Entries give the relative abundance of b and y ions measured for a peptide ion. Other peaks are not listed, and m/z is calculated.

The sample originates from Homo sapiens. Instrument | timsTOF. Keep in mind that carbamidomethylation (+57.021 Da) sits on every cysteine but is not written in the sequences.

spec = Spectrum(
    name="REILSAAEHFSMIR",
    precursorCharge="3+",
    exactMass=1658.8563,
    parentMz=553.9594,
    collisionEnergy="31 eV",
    mass=np.array([395.71,399.24,419.24,495.74,504.27,506.28,512.32,577.80,599.35,621.32,631.32,653.34,670.39,686.84,741.43,790.40,870.47,919.45,990.48]),
    intensity=np.array([76,36,42,49,54,43,48,29,11,47,39,100,54,44,26,30,71,19,29]),
    assignment=["y6++","b3","y3","y8++","b9++","y4","b4","b10++","b5","b11++","y11++","y5","b6","b12++","b7","y6","b8","y7","y8"]
)

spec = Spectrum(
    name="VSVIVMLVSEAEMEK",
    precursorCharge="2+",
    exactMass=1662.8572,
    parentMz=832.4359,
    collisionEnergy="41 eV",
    mass=np.array([276.16,286.18,399.26,407.20,498.33,629.37,736.32,742.45,823.35,922.42,1035.50,1166.54,1265.61]),
    intensity=np.array([61,85,100,74,61,35,36,19,25,41,61,73,25]),
    assignment=["y2","b3","b4","y3","b5","b6","y6","b7","y7","y8","y9","y10","y11"]
)

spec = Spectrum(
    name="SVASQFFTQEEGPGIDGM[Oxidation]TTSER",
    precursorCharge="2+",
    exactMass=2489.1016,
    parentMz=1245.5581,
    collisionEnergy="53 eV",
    mass=np.array([258.14,304.16,391.19,473.24,492.24,620.30,767.37,912.37,1125.52,1179.53,1236.55,1254.56,1311.59,1365.60]),
    intensity=np.array([99,85,100,87,75,85,48,67,65,61,32,52,16,30]),
    assignment=["b3","y2","y3","b5","y4","b6","b7","y8","b10","y11","y12","b11","b12","y13"]
)

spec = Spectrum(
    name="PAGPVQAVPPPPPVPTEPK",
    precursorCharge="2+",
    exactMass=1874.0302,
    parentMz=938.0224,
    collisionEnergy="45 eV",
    mass=np.array([422.24,474.26,550.30,571.31,621.34,720.40,767.43,817.46,864.48,961.54,1058.59,1155.64,1254.71,1304.74,1325.75,1453.80,1502.84,1631.88]),
    intensity=np.array([22,8,27,27,31,100,6,13,10,11,4,62,11,9,19,8,3,4]),
    assignment=["b5","y4","b6","y5","b7","b8","y7","b9","y8","y9","y10","y11","y12","b14","y13","y14","b16","b17"]
)

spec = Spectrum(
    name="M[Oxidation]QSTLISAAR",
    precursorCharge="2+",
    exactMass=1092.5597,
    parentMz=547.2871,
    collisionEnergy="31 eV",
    mass=np.array([246.16,276.10,317.19,363.13,404.23,517.31,630.39,731.44,818.47,946.53]),
    intensity=np.array([44,24,54,26,38,57,38,22,100,11]),
    assignment=["y2","b2","y3","b3","y4","y5","y6","y7","y8","y9"]
)

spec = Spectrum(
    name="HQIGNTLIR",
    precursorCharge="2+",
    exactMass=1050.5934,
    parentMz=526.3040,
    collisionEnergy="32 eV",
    mass=np.array([266.12,288.20,379.21,502.33,616.38,651.32,673.40,764.40,786.48,914.54]),
    intensity=np.array([32,63,18,25,26,30,59,32,100,28]),
    assignment=["b2","y2","b3","y4","y5","b6","y6","b7","y7","y8"]
)

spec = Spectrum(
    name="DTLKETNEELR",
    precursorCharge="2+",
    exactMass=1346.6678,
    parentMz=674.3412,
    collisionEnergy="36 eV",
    mass=np.array([288.20,330.17,417.25,546.29,587.30,660.33,761.38,802.39,890.42,931.44,1018.52,1060.48,1131.60]),
    intensity=np.array([12,19,21,25,100,6,34,44,28,19,49,46,50]),
    assignment=["y2","b3","y3","y4","b5","y5","y6","b7","y7","b8","y8","b9","y9"]
)

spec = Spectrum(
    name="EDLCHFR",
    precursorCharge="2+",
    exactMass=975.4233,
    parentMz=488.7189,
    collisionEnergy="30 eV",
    mass=np.array([322.19,459.25,619.28,732.36,847.39]),
    intensity=np.array([46,100,46,56,23]),
    assignment=["y2","y3","y4","y5","y6"]
)